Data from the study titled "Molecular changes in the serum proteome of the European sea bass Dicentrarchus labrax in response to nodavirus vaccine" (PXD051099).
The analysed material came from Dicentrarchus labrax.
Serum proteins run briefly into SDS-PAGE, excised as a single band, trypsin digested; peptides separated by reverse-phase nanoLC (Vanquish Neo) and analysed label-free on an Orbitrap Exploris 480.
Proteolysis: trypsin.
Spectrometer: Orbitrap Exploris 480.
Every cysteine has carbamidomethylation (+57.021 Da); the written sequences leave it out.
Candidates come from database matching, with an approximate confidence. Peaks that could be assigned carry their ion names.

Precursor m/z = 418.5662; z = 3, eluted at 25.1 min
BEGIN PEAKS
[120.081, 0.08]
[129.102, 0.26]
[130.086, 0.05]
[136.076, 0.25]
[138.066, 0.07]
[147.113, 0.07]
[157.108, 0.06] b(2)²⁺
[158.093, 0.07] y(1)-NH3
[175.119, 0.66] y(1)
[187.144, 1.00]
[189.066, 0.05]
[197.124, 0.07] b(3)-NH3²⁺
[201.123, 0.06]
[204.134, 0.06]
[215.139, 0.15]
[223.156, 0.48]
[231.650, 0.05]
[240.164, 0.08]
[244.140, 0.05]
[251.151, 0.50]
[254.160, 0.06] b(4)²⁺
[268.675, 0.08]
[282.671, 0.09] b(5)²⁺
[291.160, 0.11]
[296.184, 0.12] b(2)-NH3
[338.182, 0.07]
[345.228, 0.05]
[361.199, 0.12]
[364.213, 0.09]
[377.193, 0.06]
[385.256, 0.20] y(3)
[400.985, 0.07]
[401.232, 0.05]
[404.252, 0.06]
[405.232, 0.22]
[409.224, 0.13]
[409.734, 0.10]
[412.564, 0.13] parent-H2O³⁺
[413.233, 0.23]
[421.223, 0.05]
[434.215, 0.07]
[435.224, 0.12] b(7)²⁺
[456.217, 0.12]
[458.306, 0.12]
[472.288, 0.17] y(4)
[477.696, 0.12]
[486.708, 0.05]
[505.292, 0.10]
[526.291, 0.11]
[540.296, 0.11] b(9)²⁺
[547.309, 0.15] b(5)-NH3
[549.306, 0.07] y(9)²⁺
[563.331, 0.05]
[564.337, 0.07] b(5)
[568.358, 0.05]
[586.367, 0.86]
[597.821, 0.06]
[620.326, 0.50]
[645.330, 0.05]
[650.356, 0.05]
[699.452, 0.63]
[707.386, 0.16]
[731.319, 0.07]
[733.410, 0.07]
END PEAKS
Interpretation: RRPPGW(diox)SPLR 90%
Modified residues: dioxidation on W6
Formula: C55H88N20O14
Explained intensity: 21%
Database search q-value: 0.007
Protein: Cystatin kininogen-type domain-containing protein (kng1, A0A8P4KQN8)
Protein positions: 345-354
Neutral mass: 1252.677 Da